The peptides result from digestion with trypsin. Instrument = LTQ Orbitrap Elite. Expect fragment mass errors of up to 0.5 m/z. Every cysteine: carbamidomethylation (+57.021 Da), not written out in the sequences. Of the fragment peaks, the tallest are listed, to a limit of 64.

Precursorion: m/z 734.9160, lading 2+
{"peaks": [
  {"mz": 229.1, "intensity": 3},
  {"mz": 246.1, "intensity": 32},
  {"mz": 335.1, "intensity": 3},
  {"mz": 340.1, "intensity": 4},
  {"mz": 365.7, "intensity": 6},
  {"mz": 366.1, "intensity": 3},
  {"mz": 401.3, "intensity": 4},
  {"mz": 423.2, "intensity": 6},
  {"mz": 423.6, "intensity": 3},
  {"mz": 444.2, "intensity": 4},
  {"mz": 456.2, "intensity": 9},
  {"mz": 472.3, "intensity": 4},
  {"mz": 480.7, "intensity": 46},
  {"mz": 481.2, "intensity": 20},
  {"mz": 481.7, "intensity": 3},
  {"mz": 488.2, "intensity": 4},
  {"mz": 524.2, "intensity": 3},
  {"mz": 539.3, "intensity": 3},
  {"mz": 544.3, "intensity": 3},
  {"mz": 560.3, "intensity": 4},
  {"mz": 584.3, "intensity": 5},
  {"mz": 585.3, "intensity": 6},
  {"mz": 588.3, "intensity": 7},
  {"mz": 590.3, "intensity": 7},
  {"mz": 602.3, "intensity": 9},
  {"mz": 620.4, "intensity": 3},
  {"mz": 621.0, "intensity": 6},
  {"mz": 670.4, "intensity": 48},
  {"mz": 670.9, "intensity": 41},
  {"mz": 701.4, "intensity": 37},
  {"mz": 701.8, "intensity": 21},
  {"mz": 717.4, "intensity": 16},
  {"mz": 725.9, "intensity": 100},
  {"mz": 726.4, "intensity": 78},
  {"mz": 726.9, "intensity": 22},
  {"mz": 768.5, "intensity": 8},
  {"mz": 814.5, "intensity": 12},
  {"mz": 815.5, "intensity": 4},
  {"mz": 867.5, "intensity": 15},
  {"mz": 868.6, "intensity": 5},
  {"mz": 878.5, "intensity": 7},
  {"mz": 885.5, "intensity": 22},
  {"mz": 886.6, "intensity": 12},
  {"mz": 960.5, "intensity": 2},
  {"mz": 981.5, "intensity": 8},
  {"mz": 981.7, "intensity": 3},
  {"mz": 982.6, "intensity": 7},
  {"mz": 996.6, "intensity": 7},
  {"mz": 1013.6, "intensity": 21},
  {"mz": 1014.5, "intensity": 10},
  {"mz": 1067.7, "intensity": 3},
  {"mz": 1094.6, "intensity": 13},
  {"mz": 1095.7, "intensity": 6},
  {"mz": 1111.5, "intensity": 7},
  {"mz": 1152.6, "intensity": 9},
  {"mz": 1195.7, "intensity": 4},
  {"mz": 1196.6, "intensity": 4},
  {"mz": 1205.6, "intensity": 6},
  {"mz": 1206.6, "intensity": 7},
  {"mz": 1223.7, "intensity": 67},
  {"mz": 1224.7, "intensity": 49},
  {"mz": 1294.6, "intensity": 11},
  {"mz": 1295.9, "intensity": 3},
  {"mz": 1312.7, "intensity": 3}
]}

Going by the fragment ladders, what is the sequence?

The precursor appears at m/z 734.9160 with charge 2+; its neutral mass is 1467.817 Da.

y ions in order from the C-terminus, measured from water plus a proton (19.018):
y2 246.1: +227.1 = perhaps A + R, or K/Q + V, or L/I + N (order unknown)
y4 488.2: +242.1 = perhaps E + L/I, or K/Q + N (order unknown)
y5 602.3: +114.1 = N
y6 701.4: +99.1 = V
y7 814.5: +113.1 = L/I
y8 885.5: +71.0 = A
y9 1013.6: +128.1 = K/Q
From: last y ion; to: whole peptide (MH+); difference: 455.2 = a gap (residues unknown)

Here is the b series, read from the N-terminus and starting from a proton (1.007):
b(n) 456.2: +455.2 = a gap (residues unknown)
b(n) 768.5: +312.3 = a mass that would fit R + R
b(n) 867.5: +99.0 = V
b(n) 981.5: +114.0 = N
b(n) 1094.6: +113.1 = L/I
b(n) 1223.7: +129.1 = E
b(n) 1294.6: +70.9 = A
MH+ - H2O - last b ion: 156.2 = R

Putting the steps together: [455.2](K/Q)ALVNLEAR. This is not a full sequence. Leu and Ile weigh the same, so both are written L.

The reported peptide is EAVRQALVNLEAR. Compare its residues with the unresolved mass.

EAVR accounts for the 455.2 gap (calc. 455.249).
Whole peptide: calculated 1467.816 Da, measured 1467.817.

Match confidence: firm
Peak annotations: 229.1 = y2-NH3 | 246.1 = y2 | 456.2 = b4 | 488.2 = y4 | 602.3 = y5 | 670.4 = y12^2 | 701.4 = y6 | 725.9 = p-H2O^2 | 768.5 = b7 | 814.5 = y7 | 815.5 = y7 M+1 | 867.5 = b8 | 885.5 = y8 | 886.6 = y8 M+1 | 981.5 = b9 | 996.6 = y9-NH3 | 1013.6 = y9 | 1014.5 = y9 M+1 | 1094.6 = b10 | 1095.7 = b10 M+1 | 1152.6 = y10-NH3 | 1195.7 = a11 | 1205.6 = b11-H2O | 1206.6 = b11-NH3 | 1223.7 = b11 | 1224.7 = b11 M+1 | 1294.6 = b12